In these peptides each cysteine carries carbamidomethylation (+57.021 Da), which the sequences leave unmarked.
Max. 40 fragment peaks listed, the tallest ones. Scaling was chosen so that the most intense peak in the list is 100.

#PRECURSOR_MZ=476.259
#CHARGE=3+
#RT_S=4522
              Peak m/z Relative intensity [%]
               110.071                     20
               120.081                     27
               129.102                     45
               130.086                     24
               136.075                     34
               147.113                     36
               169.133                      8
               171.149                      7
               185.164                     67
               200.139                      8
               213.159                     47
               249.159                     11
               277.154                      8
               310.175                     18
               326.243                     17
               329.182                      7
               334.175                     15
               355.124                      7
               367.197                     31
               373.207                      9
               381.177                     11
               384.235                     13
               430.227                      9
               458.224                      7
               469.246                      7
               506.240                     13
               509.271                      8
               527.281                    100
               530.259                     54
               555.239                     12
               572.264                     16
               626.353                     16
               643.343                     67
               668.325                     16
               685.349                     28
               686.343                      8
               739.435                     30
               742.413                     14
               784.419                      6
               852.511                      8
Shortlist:
1. AKEENLVIYGYK | 99%
Modifications: none | Chemical formula: C66H103N15O20 | Monoisotopic mass: 1425.7504 Da | Intensity explained: 67% | Bonds covered: 10 of 11 | Protein's organism: Plasmodium berghei
Fragment annotation:
147.11,y1
310.18,y2
367.20,y3
530.26,y4
643.34,y5
742.41,y6
200.14,b2
329.18,b3
458.22,b4
572.26,b5
685.35,b6
784.42,b7
129.10,y1-18
130.09,y1-17
555.24,b5-17
668.33,b6-17
334.18,b6-18(2+)
430.23,a4
185.16,int LV-28
213.16,int LV
249.16,int IY-28
277.15,int IY
326.24,int LVI
136.08,Imm-Y

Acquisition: Digestion protease: trypsin. What were the spectra measured on? Q Exactive Plus.